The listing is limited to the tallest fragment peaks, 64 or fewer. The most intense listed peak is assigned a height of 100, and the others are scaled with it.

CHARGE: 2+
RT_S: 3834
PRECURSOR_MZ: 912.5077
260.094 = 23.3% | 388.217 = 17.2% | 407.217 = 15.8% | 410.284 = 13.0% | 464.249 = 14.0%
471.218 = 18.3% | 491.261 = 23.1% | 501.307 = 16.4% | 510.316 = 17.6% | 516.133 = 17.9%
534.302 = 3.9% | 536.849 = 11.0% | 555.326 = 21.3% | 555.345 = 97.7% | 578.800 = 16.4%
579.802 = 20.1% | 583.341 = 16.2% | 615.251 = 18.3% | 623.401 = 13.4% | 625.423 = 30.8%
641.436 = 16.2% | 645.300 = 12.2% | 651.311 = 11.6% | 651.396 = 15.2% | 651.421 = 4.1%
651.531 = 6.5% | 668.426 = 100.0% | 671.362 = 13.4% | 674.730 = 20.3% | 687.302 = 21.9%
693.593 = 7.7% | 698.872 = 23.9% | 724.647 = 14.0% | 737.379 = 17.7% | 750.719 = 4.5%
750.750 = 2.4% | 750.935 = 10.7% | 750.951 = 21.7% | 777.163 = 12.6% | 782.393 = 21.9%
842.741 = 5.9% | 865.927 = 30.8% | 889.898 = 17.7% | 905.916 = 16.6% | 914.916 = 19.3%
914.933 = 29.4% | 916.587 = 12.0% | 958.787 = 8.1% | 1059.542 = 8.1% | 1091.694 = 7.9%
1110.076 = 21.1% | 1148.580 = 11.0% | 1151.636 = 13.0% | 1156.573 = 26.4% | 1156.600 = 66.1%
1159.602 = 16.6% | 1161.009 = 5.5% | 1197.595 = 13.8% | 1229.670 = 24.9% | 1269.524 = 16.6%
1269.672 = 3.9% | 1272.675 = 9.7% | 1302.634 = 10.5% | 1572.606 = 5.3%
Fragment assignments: 668.426: b_6 | 555.345: b_5 | 1156.600: y_11 | 578.800: y_11^2 | 651.396: b_6-17 | 651.311: y_6 | 1059.542: y_10 | 1269.672: y_12
First choice: LLSQLIPPPITC[Carbamidomethyl]SSLGK
Chance of being right: 0.90
Formula: C82H142N20O24S
Monoisotopic mass: 1823.0227 Da
Explained intensity: 27%

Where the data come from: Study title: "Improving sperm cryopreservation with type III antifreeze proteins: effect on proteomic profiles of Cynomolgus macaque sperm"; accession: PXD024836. Recorded for this sample: organism: Macaca fascicularis; material: sperm. Peptides were produced with trypsin as the protease. MS used: timsTOF Pro.